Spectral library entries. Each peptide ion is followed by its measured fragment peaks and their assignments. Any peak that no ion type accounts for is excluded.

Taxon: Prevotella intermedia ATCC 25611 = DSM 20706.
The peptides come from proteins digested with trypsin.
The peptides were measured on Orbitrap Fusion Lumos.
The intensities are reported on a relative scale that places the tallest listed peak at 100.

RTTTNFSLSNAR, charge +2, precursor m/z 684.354
MZ 112.086; relInt 4; id imm(R-NH3)
MZ 120.080; relInt 3; id imm(F)
MZ 157.108; relInt 6; id y(1)-H2O
MZ 158.092; relInt 5; id y(1)-NH3
MZ 175.118; relInt 19; id y(1)
MZ 229.129; relInt 7; id y(2)-NH3
MZ 246.156; relInt 3; id y(2)
MZ 343.172; relInt 3; id y(3)-NH3
MZ 395.695; relInt 3; id b(7)-H2O²⁺
MZ 430.203; relInt 3; id y(4)-NH3
MZ 447.230; relInt 2; id y(4)
MZ 495.751; relInt 2; id b(9)-H2O²⁺
MZ 574.293; relInt 5; id b(5)
MZ 647.344; relInt 5; id y(6)
MZ 675.348; relInt 30; id precursor-H2O²⁺
MZ 675.842; relInt 100; id precursor-NH3²⁺
MZ 693.367; relInt 3; id a(6)
MZ 721.363; relInt 7; id b(6)
MZ 794.415; relInt 4; id y(7)
MZ 808.395; relInt 5; id b(7)
MZ 893.479; relInt 7; id a(8)
MZ 904.455; relInt 3; id b(8)-NH3
MZ 908.456; relInt 4; id y(8)
MZ 921.476; relInt 9; id b(8)
MZ 1008.513; relInt 4; id b(9)
MZ 1009.506; relInt 8; id y(9)
MZ 1105.526; relInt 4; id b(10)-NH3
MZ 1110.553; relInt 3; id y(10)
MZ 1122.547; relInt 7; id b(10)
MZ 1165.594; relInt 5; id a(11)
MZ 1193.583; relInt 8; id b(11)
MZ 1194.590; relInt 8; id b(11)+i
MZ 1211.597; relInt 17; id y(11)
P(correct): 99%

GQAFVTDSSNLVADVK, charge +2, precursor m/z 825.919
MZ 120.080; relInt 12; id imm(F)
MZ 129.102; relInt 15; id y(1)-H2O
MZ 147.113; relInt 18; id y(1)
MZ 169.060; relInt 22; id b(2)-NH3
MZ 186.087; relInt 73; id b(2)
MZ 219.113; relInt 22; id int AF
MZ 257.124; relInt 54; id b(3)
MZ 404.192; relInt 23; id b(4)
MZ 432.243; relInt 38; id y(4)
MZ 932.501; relInt 38; id y(9)
MZ 1148.577; relInt 100; id y(11)
P(correct): 99%